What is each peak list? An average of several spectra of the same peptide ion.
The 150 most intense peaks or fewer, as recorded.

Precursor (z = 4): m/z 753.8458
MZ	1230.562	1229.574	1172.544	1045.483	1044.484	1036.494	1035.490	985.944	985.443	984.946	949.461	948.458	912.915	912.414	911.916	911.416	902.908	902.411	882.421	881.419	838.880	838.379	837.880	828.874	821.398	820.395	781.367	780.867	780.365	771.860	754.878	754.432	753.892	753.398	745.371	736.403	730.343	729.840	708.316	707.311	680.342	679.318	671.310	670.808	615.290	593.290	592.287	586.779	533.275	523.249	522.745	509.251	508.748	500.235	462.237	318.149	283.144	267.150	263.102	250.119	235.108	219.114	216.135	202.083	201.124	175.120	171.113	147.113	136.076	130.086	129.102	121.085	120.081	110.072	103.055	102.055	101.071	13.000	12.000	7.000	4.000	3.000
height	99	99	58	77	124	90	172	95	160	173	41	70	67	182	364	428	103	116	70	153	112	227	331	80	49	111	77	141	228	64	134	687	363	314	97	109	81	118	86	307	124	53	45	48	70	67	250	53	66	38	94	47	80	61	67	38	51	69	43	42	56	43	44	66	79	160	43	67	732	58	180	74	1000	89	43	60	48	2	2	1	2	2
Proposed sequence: SKM[+15.9949]VAFSNYFFDTTQGHSQIN[+0.9840]GC[+57.0215]TVR 99%
Mods: oxidation on M3, deamidation on N21 and carbamidomethylation on C23 | Monoisotopic mass: 3011.3542 Da | Share of listed intensity explained: 77% | Source protein: Tryptophanase (tnaA, P0A853) | Species: Escherichia coli
Marked peaks:
175.12: y1
592.29: y5
707.31: y6
820.40: y7
948.46: y8
1035.49: y9
1172.54: y10
586.78: y10^2
1229.57: y11
615.29: y11^2
679.32: y12^2
729.84: y13^2
780.37: y14^2
837.88: y15^2
911.42: y16^2
984.95: y17^2
216.14: b2
462.24: b4
533.28: b5
680.34: b6
881.42: b8
1044.48: b9
522.75: b9^2
670.81: y12-NH3^2
771.86: y14-NH3^2
828.87: y15-H2O^2
902.41: y16-H2O^2
1230.56: b22-H2O^2
171.11: int(VA)
201.12: int(TV)
202.08: int(SN)
219.11: int(AF)
235.11: int(FS)
263.10: int(FD)
318.15: int(M[+15.9949]VA)
101.07: imm. Q
110.07: imm. H
120.08: imm. F
136.08: imm. Y
121.09: imm. F 13C
523.25: b9^2 13C
593.29: y5 13C
671.31: y12-NH3^2 13C
708.32: y6 13C
730.34: y13^2 13C
780.87: y14^2 13C
781.37: y14^2 13C2
821.40: y7 13C
838.38: y15^2 13C
838.88: y15^2 13C2
882.42: b8 13C
902.91: y16-H2O^2 13C
911.92: y16^2 13C
912.41: y16^2 13C2
912.92: y16^2 13C3
949.46: y8 13C
985.44: y17^2 13C
985.94: y17^2 13C2
1036.49: y9 13C
1045.48: b9 13C

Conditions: In terms of species, the sample is from Escherichia coli. Dissociation method: HCD.